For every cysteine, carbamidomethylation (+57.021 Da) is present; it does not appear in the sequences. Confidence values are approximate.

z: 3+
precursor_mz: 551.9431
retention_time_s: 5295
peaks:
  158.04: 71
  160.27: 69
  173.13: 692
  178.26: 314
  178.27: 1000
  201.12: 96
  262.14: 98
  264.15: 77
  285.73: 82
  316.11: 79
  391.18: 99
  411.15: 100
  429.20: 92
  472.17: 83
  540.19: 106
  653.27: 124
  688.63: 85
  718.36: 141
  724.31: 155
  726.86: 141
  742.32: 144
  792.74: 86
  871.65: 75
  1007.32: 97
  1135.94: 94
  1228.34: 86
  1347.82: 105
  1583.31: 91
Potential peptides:
1. SLADELALVDVLEDK plus an aluminium ion in place of three protons (+23.958 Da), site not determined [0.90]
Neutral mass: 1652.807 Da
Annotation: a2 = 173.13; b2 = 201.12; y2 = 262.14; y3 = 391.18; b4 = 411.15; b5 = 540.19; b6 = 653.27; y6 = 718.36; b7 = 724.31

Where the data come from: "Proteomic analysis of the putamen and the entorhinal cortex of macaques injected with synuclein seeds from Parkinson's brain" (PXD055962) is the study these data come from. Recorded for this sample: organism: Papio (baboon). The enzyme used for digestion was trypsin. Run on Orbitrap Fusion Lumos, fragmented with HCD.